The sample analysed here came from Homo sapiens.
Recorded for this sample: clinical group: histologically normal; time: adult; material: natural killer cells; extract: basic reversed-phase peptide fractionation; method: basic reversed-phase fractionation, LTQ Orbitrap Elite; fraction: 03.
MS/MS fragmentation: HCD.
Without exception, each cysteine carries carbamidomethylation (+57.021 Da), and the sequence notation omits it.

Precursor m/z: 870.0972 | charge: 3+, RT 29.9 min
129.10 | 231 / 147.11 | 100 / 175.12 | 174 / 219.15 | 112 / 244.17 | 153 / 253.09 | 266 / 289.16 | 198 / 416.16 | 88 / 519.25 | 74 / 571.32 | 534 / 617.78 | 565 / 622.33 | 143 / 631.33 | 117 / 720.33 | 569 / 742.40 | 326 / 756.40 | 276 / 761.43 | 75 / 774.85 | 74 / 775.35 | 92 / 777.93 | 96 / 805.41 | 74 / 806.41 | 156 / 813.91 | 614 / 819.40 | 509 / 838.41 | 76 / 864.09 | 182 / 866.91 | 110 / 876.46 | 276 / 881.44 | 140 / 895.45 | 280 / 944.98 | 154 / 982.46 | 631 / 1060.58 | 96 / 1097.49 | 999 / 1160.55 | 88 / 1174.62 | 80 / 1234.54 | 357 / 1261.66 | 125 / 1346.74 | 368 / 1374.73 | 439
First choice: VFTRKEDLAGGSLHDYVSNTENR (99%)
Theoretical neutral mass: 2607.2677 Da; Bond coverage: 13 of 22; Organism: Homo sapiens
Annotated peaks:
129.10 | 231 (unassigned) / 147.11 | 100 (unassigned) / 175.12 | 174 (y1) / 219.15 | 112 (a2) / 244.17 | 153 (unassigned) / 253.09 | 266 (HD internal) / 289.16 | 198 (y2) / 416.16 | 88 (HDY internal) / 519.25 | 74 (y4) / 571.32 | 534 (unassigned) / 617.78 | 565 (y10++) / 622.33 | 143 (b12-H2O++) / 631.33 | 117 (b12++) / 720.33 | 569 (y6) / 742.40 | 326 (unassigned) / 756.40 | 276 (b14++) / 761.43 | 75 (b6) / 774.85 | 74 (y14++) / 775.35 | 92 (y14++ M+1) / 777.93 | 96 (unassigned) / 805.41 | 74 (b15-NH3++) / 806.41 | 156 (unassigned) / 813.91 | 614 (b15++) / 819.40 | 509 (y7) / 838.41 | 76 (unassigned) / 864.09 | 182 (parent-H2O+++) / 866.91 | 110 (y16++) / 876.46 | 276 (b7) / 881.44 | 140 (unassigned) / 895.45 | 280 (b16++) / 944.98 | 154 (b17++) / 982.46 | 631 (y8) / 1060.58 | 96 (b9) / 1097.49 | 999 (y9) / 1160.55 | 88 (b21++) / 1174.62 | 80 (b11) / 1234.54 | 357 (y10) / 1261.66 | 125 (b12) / 1346.74 | 368 (a13) / 1374.73 | 439 (b13)